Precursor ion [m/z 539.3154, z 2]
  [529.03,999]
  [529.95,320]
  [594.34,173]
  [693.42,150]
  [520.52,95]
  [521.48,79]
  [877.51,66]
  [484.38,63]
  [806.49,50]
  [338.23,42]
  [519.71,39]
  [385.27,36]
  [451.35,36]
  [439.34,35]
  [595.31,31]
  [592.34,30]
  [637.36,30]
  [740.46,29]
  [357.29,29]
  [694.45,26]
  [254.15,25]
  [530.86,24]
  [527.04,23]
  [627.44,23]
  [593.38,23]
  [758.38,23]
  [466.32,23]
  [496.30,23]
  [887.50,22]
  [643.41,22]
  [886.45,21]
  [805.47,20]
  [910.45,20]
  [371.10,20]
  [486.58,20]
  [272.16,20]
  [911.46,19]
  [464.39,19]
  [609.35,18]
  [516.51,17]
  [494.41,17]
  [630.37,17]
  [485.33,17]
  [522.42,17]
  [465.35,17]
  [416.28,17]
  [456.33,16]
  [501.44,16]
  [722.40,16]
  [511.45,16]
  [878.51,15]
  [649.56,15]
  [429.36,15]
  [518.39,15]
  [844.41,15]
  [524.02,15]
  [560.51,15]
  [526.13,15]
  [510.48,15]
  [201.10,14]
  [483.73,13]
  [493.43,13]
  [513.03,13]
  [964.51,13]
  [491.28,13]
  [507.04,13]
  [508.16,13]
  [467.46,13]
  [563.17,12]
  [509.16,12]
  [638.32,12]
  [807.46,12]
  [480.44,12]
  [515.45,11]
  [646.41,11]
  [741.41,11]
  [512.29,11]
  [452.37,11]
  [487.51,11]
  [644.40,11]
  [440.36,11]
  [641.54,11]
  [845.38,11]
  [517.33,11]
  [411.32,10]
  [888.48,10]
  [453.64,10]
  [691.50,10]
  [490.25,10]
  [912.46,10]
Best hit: LSALVE[Methyl]IYR, good, 90%
Mass error: -6.3 ppm; Cleavages seen: 6 of 8; Precursor neutral mass: 1076.616 Da; Residues whose order the peaks leave open: L1-S2, Y8-R9
Assigned peaks:
594.34  y4
693.42  y5
877.51  y7
484.38  b5
806.49  y6
338.23  y2
385.27  b4
451.35  y3
439.34  y7++
595.31  y4 isotope
740.46  b7
357.29  a4
694.45  y5 isotope
254.15  b3-H2O
627.44  b6
466.32  b5-H2O
485.33  b5 isotope
878.51  y7 isotope
807.46  y6 isotope
741.41  b7 isotope
452.37  y3 isotope

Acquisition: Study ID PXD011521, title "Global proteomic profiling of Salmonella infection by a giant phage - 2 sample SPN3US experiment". For digestion, trypsin was used. Spectra from LTQ Orbitrap Velos. Low-resolution MS/MS; allow 0.5 m/z on fragment masses.